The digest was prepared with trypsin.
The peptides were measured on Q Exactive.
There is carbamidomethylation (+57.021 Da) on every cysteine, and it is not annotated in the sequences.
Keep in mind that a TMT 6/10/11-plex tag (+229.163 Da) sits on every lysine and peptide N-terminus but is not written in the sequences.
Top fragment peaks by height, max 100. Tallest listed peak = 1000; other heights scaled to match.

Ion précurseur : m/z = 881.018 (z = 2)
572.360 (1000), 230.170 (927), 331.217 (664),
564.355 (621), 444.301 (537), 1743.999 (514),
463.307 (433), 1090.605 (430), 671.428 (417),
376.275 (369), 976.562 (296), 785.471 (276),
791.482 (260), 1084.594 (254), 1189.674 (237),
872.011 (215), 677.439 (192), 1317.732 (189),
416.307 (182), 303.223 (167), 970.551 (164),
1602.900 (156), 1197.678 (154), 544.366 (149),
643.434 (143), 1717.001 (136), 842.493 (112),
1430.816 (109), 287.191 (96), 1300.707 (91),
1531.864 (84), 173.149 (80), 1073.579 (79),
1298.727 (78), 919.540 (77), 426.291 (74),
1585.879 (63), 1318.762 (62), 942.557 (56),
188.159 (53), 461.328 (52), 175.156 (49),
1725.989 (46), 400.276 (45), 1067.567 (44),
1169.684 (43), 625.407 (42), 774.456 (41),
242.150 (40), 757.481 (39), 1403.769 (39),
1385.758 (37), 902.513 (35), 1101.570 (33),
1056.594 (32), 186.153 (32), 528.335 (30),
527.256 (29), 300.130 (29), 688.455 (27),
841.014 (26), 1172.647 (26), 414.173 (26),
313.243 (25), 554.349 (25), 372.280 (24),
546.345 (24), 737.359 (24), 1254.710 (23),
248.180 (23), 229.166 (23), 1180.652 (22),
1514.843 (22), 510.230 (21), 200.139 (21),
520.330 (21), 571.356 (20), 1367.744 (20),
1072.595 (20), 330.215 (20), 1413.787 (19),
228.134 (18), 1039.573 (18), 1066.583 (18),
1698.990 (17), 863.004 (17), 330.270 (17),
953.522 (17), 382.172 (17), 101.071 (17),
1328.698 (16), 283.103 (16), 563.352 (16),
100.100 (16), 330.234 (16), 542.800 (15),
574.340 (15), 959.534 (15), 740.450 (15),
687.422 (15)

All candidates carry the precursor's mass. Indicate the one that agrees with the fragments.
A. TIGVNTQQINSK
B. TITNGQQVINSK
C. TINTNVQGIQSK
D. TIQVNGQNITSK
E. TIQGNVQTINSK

Answer: D, TIQVNGQNITSK. b and y ion matches: 8 for A, 8 for B, 8 for C, 22 for D and 14 for E.

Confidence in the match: 99%
What each peak is:
m/z 101.071: imm. Q
m/z 200.139: internal-QV-CO
m/z 228.134: internal-QV
m/z 230.170: whole tag
m/z 242.150: internal-IQ
m/z 300.130: internal-NGQ
m/z 303.223: a1
m/z 331.217: b1
m/z 376.275: y1
m/z 414.173: internal-NGQN
m/z 416.307: a2
m/z 426.291: b2-H2O
m/z 444.301: b2
m/z 463.307: y2
m/z 544.366: a3
m/z 546.345: y3-H2O
m/z 554.349: b3-H2O
m/z 564.355: y3
m/z 572.360: b3
m/z 643.434: a4
m/z 671.428: b4
m/z 677.439: y4
m/z 757.481: a5
m/z 774.456: y5-NH3
m/z 785.471: b5
m/z 791.482: y5
m/z 842.493: b6
m/z 872.011: parent-H2O(2+)
m/z 902.513: y6-NH3
m/z 919.540: y6
m/z 942.557: a7
m/z 953.522: b7-NH3
m/z 959.534: y7-NH3
m/z 970.551: b7
m/z 976.562: y7
m/z 1056.594: a8
m/z 1066.583: b8-H2O
m/z 1067.567: b8-NH3
m/z 1072.595: y8-H2O
m/z 1073.579: y8-NH3
m/z 1084.594: b8
m/z 1090.605: y8
m/z 1169.684: a9
m/z 1172.647: y9-NH3
m/z 1180.652: b9-NH3
m/z 1189.674: y9
m/z 1197.678: b9
m/z 1298.727: b10
m/z 1300.707: y10-NH3
m/z 1317.732: y10
m/z 1367.744: b11-H2O
m/z 1385.758: b11
m/z 1413.787: y11-NH3
m/z 1430.816: y11